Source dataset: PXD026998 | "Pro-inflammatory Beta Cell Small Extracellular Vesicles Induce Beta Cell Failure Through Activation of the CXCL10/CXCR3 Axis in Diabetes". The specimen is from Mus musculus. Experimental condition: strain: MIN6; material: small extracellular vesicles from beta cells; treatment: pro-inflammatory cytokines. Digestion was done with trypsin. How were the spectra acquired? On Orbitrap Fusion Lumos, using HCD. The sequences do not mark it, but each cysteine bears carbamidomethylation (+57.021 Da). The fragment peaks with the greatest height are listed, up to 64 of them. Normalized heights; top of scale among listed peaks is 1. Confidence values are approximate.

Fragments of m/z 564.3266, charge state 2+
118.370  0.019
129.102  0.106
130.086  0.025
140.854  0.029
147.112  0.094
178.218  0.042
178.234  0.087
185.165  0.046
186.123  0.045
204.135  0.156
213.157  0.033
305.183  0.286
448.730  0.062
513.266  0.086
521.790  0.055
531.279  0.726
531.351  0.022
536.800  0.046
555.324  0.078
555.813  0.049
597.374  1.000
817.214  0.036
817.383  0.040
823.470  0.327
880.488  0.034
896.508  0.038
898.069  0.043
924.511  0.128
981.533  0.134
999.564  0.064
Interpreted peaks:
y1+ +K 147.112
y2+ +G 204.135
y3+ +T 305.183
y5+ +PE 531.279
b2+ +VI 213.157
b5+ +RLD 597.374
b7+ +PE 823.470
b8+ +T 924.511
b9+ +G 981.533
y1-H2O+ 129.102
y1-NH3+ 130.086
y2-H2O+ 186.123
y5-H2O+ 513.266
a2+ 185.165
p-H2O++ 555.324
p-NH3++ 555.813
Peptide call: VIRLDPETGK - secure
Mods: none; Elemental formula: C49H86N14O16; Share of listed intensity explained: 84%; Organism: Mus musculus